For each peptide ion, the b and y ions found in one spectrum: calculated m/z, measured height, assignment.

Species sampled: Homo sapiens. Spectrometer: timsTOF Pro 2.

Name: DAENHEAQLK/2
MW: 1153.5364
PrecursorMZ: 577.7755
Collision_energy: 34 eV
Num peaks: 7
388.255 52 y3
588.335 43 y5
696.258 75 b6
725.394 38 y6
767.295 66 b7
895.354 100 b8
1008.438 27 b9

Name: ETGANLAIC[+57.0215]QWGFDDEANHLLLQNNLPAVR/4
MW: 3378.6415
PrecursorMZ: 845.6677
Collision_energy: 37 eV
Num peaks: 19
359.156 49 b4
442.277 95 y4
555.361 94 y5
586.283 49 b6
657.320 71 b7
669.404 12 y6
694.412 67 y12(2+)
770.404 36 b8
911.506 40 y8
966.500 47 y17(2+)
1024.590 23 y9
1040.035 82 y18(2+)
1058.494 40 b10
1065.453 49 b19(2+)
1068.545 66 y19(2+)
1137.674 38 y10
1161.585 100 y20(2+)
1235.079 100 b22(2+)
1305.630 80 y22(2+)

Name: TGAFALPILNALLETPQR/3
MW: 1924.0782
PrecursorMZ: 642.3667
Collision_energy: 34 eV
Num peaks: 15
230.114 43 b3
501.278 40 y4
561.303 23 b6
630.321 100 y5
658.356 16 b7
682.898 47 y12(2+)
743.405 20 y6
771.440 66 b8
856.489 45 y7
884.524 45 b9
927.526 14 y8
1041.569 38 y9
1069.604 8 b11
1154.653 36 y10
1267.737 32 y11

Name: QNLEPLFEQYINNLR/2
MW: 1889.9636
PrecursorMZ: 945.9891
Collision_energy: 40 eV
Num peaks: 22
243.109 100 b2
288.203 43 y2
356.193 37 b3
402.246 22 y3
485.235 93 b4
516.289 48 y4
582.288 32 b5
629.373 37 y5
695.372 44 b6
792.436 32 y6
842.441 49 b7
920.495 29 y7
971.483 27 b8
1049.537 53 y8
1099.542 17 b9
1196.606 41 y9
1262.605 28 b10
1309.690 24 y10
1406.743 42 y11
1489.732 15 b12
1535.785 29 y12
1648.869 19 y13

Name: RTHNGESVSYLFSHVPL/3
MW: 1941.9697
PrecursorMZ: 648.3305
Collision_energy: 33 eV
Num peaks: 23
229.155 74 y2
348.165 82 b6(2+)
350.195 54 y6(2+)
391.681 100 b7(2+)
395.215 53 b3
465.282 43 y4
509.258 36 b4
552.314 25 y5
566.263 51 b10(2+)
566.279 45 b5
622.805 62 b11(2+)
695.322 88 b6
696.339 66 b12(2+)
699.382 46 y6
782.354 44 b7
808.384 96 b14(2+)
812.466 72 y7
857.918 71 b15(2+)
881.422 59 b8
975.530 64 y8
1161.630 62 y10
1248.662 52 y11
1478.702 38 b13

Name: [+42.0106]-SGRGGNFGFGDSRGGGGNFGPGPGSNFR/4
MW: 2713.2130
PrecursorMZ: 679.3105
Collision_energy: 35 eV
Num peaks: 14
339.172 92 y6(2+)
416.209 56 y8(2+)
523.262 62 y4
580.284 7 y5
677.337 54 y6
718.327 77 b7
734.358 61 y7
754.835 68 b16(2+)
775.348 37 b8
831.411 55 y8
840.367 89 b18(2+)
888.432 31 y9
913.901 59 b19(2+)
942.412 100 b20(2+)

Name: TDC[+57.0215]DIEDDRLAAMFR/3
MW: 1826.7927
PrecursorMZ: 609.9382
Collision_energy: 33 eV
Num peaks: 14
217.082 58 b2
377.113 34 b3
432.747 61 y7(2+)
490.261 58 y8(2+)
524.265 15 y4
547.774 74 y9(2+)
595.302 15 y5
612.296 6 y10(2+)
668.838 100 y11(2+)
708.386 68 y6
726.351 77 y12(2+)
806.366 39 y13(2+)
863.880 42 y14(2+)
979.514 40 y8

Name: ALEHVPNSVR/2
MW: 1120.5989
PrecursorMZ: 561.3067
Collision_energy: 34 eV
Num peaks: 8
451.230 88 b4
550.298 100 b5
572.315 74 y5
647.351 28 b6
671.383 95 y6
808.442 32 y7
848.426 44 b8
947.495 23 b9